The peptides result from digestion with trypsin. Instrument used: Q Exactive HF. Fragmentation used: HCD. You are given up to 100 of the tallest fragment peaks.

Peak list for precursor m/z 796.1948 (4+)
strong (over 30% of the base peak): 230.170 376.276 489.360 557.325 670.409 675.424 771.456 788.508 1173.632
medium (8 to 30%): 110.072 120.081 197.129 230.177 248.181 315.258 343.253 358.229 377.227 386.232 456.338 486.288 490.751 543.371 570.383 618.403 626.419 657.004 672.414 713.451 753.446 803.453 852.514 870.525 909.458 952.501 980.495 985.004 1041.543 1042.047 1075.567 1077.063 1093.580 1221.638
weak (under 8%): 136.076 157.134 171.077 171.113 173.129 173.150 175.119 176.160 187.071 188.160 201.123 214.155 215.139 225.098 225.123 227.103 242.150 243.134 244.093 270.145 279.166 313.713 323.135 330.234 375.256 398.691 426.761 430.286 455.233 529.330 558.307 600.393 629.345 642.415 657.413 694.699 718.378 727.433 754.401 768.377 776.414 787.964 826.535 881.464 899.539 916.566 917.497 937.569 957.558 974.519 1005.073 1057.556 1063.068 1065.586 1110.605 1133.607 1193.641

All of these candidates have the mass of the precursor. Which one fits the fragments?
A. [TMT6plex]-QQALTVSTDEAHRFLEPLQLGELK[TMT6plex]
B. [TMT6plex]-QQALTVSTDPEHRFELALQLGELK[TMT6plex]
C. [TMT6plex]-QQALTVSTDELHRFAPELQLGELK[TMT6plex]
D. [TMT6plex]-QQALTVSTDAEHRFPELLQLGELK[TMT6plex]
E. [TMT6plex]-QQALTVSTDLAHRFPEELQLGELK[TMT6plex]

B. The b and y ions that match come to 18 for A, 22 for B, 18 for C, 18 for D and 18 for E.

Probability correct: 0.99
Peak assignments:
mz,ion
376.276,y1
675.424,y4
489.360,y2
230.170,whole tag
557.325,b3
771.456,b5
670.409,b4
788.508,y5
1173.632,b9
486.288,b2
753.446,b5-H2O
110.072,H immonium
358.229,b1
618.403,y3
1077.063,b17^2
120.081,F immonium
870.525,b6
1042.047,b16^2 isotope
197.129,internal LT-H2O
985.004,b15^2
657.004,b15^3
852.514,b6-H2O
1041.543,b16^2
694.699,b16^3
1005.073,y15^2
242.150,internal LQ
899.539,y6-NH3
173.129,internal TV-CO
529.330,a3
957.558,b7
187.071,internal GE
330.234,a1
916.566,y6
215.139,internal LT
201.123,internal TV
718.378,b17^3
642.415,a4
214.155,internal LQ-CO
225.123,internal EL-H2O
227.103,internal PE
600.393,y3-H2O
1133.607,b18^2
243.134,internal EL
657.413,y4-H2O
171.113,internal LG